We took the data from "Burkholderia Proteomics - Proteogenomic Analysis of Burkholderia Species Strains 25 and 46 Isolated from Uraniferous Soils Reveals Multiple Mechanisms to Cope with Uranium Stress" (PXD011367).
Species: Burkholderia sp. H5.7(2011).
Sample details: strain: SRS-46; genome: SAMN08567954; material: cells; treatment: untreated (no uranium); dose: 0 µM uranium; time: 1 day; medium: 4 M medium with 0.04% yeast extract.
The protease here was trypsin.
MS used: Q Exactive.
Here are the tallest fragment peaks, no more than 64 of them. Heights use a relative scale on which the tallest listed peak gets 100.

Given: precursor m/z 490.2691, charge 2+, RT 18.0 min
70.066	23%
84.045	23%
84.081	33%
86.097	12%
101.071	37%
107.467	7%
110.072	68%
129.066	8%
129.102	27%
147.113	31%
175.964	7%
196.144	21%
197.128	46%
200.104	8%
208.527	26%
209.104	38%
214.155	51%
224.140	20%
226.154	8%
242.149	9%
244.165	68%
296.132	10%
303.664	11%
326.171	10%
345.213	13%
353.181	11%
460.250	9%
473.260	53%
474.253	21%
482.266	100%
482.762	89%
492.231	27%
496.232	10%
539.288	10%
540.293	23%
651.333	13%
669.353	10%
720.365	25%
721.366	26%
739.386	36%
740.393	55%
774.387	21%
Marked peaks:
m/z 147.11: y1
m/z 244.17: y2
m/z 345.21: y3
m/z 482.27: y4
m/z 539.29: y5
m/z 242.15: b2
m/z 129.10: y1-18
m/z 226.15: y2-18
m/z 721.37: y7-17
m/z 224.14: b2-18
m/z 101.07: a1
m/z 214.16: a2
m/z 200.10: int(AQ)
m/z 296.13: int(GHT)
m/z 70.07: imm(P)
m/z 84.05: imm(Q-17)
m/z 84.08: imm(K-17)
m/z 86.10: imm(L/I)
m/z 110.07: imm(H)
Ranking:
#1 QLAQGHTPK (95%)
Chemical formula: C42H70N14O13; Calculated monoisotopic mass: 978.5247 Da; Share of listed intensity explained: 50%; Bond coverage: 6 of 8; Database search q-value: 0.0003